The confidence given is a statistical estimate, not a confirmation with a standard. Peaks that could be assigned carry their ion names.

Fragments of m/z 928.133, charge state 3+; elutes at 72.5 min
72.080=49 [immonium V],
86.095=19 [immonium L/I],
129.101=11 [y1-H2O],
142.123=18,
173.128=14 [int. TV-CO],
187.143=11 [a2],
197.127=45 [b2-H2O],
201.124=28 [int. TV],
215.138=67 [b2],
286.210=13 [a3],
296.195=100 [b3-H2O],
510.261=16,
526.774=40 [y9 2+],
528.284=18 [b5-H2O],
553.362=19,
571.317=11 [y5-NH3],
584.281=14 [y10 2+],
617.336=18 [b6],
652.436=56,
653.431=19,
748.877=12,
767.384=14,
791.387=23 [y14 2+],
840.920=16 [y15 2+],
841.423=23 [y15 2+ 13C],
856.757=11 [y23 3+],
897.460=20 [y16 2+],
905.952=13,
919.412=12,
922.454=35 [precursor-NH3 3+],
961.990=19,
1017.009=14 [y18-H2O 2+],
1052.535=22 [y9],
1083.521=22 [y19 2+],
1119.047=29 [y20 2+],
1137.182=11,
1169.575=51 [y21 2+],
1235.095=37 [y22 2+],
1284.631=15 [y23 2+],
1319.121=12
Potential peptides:
  ITVMTADEQIVSLDVDPHETVENVK (90%)
Elemental formula: C119H196N30O44S; Matched intensity: 78%; Neutral mass: 2781.377 Da

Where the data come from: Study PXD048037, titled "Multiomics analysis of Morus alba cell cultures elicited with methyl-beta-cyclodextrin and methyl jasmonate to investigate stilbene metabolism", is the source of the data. Biological source: Morus alba. Sample conditions: material: suspension culture cells; extract: total protein, phenol extraction, tryptic digest. Proteolysis: trypsin. Spectra were acquired by CID fragmentation; the instrument was 6550 iFunnel Q-TOF LC/MS.